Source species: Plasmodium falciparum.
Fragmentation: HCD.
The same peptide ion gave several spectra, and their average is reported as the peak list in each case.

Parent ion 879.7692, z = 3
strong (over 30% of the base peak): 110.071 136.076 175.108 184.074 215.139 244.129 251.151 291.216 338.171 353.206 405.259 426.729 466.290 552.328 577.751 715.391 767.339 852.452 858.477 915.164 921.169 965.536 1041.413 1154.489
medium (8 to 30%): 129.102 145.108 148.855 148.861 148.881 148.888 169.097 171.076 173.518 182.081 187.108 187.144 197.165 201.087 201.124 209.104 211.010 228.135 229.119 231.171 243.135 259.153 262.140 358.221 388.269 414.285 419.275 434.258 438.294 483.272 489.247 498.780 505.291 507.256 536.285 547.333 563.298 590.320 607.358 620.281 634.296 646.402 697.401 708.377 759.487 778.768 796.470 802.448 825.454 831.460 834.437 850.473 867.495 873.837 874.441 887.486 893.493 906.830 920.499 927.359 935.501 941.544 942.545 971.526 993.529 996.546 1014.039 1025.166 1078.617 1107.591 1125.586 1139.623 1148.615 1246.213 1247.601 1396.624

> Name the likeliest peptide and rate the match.
[iTRAQ4plex]-SSTSMEC[Carbamidomethyl]NILEYLLHYFNK[iTRAQ4plex]
Conf.: confident, 99%

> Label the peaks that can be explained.
110.071 = imm H; 136.076 = imm Y; 145.108 = tag ion; 291.216 = y1; 405.259 = y2; 426.729 = y5++; 483.272 = y6++; 489.247 = b4-H2O; 507.256 = b4; 552.328 = y3; 620.281 = b5-H2O; 715.391 = y4; 767.339 = b6; 852.452 = y5; 965.536 = y6; 1041.413 = b8; 1078.617 = y7; 1154.489 = b9; 1396.624 = b11

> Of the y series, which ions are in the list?
y1, y2, y3, y4, y5, y6 and y7.

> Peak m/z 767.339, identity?
m/z 767.339 = b6; the first 6 residues (SSTSME), charge 1+.